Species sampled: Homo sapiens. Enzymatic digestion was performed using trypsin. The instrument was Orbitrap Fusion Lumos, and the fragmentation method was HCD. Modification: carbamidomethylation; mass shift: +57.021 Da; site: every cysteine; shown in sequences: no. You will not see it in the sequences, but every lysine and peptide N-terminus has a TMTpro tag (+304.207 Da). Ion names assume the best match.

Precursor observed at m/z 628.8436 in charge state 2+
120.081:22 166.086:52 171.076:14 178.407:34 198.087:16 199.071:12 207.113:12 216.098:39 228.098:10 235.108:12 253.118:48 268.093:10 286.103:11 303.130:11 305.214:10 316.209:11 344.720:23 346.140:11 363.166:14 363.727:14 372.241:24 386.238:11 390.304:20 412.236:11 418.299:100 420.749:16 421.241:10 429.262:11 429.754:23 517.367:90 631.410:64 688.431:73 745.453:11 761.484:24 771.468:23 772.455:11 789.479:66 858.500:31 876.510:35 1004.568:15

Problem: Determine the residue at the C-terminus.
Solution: That is phenylalanine (F).

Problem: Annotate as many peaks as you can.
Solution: [(166.086, "y1 +F"), (253.118, "y2 +S"), (418.299, "b1 +L"), (517.367, "b2 +V"), (631.410, "b3 +N"), (688.431, "b4 +G"), (789.479, "b5 +T"), (876.510, "b6 +S"), (1004.568, "b7 +Q"), (235.108, "y2-H2O"), (363.166, "y3-H2O"), (771.468, "b5-H2O"), (772.455, "b5-NH3"), (858.500, "b6-H2O"), (390.304, "a1"), (761.484, "a5"), (198.087, "internal SQ-H2O"), (216.098, "internal SQ"), (303.130, "internal SQS"), (120.081, "imm. F"), (305.214, "cleaved tag")]

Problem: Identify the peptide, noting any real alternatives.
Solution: LVNGTSQSF
Confidence: near certain
Other candidates: none

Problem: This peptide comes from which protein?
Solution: Focal adhesion kinase 1 (PTK2, Q05397), residues 350 to 358.

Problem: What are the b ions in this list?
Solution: b1, b2, b3, b4, b5, b6 and b7.

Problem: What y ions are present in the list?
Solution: y1 and y2.

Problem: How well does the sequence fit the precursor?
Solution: Compared with the calculated m/z (628.8439), the error amounts to -0.5 ppm.